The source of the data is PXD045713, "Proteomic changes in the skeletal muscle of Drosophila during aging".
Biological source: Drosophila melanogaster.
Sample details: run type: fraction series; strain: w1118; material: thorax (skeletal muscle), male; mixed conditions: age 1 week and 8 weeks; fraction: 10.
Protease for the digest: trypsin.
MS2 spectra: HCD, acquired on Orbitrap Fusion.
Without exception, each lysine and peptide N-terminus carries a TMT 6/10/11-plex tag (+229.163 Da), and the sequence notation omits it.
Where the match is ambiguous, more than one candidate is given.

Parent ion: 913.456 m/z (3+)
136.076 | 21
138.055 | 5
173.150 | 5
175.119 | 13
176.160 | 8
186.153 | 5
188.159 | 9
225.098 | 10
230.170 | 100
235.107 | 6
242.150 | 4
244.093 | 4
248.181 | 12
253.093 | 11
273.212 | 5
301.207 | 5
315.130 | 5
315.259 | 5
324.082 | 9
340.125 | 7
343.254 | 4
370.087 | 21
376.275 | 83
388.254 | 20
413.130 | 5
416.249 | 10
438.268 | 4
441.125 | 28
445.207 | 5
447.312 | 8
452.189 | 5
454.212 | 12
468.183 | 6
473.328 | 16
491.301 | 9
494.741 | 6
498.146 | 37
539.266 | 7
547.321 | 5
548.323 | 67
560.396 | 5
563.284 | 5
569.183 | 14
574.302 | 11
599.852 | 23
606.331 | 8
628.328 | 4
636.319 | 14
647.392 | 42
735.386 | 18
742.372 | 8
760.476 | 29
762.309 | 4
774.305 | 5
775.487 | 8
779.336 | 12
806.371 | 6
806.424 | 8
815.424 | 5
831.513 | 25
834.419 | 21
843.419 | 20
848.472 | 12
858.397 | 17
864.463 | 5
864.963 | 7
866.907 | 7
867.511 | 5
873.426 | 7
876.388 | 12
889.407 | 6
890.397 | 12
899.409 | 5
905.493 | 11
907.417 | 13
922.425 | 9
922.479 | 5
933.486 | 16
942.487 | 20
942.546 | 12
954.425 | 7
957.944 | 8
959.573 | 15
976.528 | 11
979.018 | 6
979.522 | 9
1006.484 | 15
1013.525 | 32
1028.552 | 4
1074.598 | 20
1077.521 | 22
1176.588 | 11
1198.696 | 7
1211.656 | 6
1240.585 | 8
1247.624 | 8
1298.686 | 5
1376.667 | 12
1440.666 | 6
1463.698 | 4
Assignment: WM[Oxidation]ENTVAYAESHDQALVGDK
Confidence: 99%
Other contenders: none close
Modified residues: oxidation on M2
Elemental formula: C114[13C]8H186N28[15N]2O39S
Monoisotopic mass: 2737.3423 Da
Order not fixed by the main ion series: E3-N4, A9-E10
Assigned peaks:
mz,ion
136.076,imm. Y
230.170,cleaved tag
315.130,DQA internal
340.125,SHD internal
376.275,y1
388.254,a1
416.249,b1
452.189,HDQA internal
468.183,SHDQ internal
491.301,y2
548.323,y3
563.284,b2
606.331,y9 2+
628.328,b3-CH4SO
647.392,y4
742.372,b4-CH4SO
760.476,y5
806.371,b4
831.513,y6
843.419,b5-CH4SO
889.407,b5-H2O
890.397,b13 2+
907.417,b5
942.487,b6-CH4SO
942.546,y7-NH3
954.425,b14 2+
959.573,y7
1006.484,b6
1013.525,b7-CH4SO
1074.598,y8
1077.521,b7
1176.588,b8-CH4SO
1211.656,y9
1240.585,b8
1247.624,b9-CH4SO
1298.686,y10
1376.667,b10-CH4SO
1440.666,b10
1463.698,b11-CH4SO